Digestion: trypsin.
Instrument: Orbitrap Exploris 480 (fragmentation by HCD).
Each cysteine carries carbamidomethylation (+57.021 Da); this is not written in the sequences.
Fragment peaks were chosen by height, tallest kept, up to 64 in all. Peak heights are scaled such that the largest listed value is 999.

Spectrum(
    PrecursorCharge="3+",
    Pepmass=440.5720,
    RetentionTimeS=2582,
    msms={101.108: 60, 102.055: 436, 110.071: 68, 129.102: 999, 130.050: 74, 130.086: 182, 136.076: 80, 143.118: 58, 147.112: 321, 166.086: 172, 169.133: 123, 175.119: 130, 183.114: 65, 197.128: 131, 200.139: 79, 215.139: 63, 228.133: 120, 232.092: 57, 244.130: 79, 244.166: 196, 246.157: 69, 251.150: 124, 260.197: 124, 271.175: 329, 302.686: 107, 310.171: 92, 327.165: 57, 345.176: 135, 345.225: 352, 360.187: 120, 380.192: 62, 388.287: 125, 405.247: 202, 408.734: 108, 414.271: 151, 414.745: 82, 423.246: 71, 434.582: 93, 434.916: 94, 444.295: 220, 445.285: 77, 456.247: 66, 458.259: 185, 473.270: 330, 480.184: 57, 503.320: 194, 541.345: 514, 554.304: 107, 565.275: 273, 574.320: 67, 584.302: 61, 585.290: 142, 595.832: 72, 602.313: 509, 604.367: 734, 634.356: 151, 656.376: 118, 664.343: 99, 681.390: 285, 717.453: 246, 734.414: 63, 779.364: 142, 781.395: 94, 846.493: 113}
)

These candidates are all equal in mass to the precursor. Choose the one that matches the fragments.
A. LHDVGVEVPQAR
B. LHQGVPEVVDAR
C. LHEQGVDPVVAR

C = LHEQGVDPVVAR. Tally of matched b and y ions: 3 for A, 3 for B and 12 for C.

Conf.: secure, 99%
Marked peaks: 541.345 y(5), 102.055 immonium E, 345.225 y(3), 271.175 y(5)^2+, 565.275 b(5), 444.295 y(4), 779.364 b(7), 175.119 y(1), 251.150 b(2), 656.376 y(6), 664.343 b(6), 246.157 y(2), 110.071 immonium H, 380.192 b(3)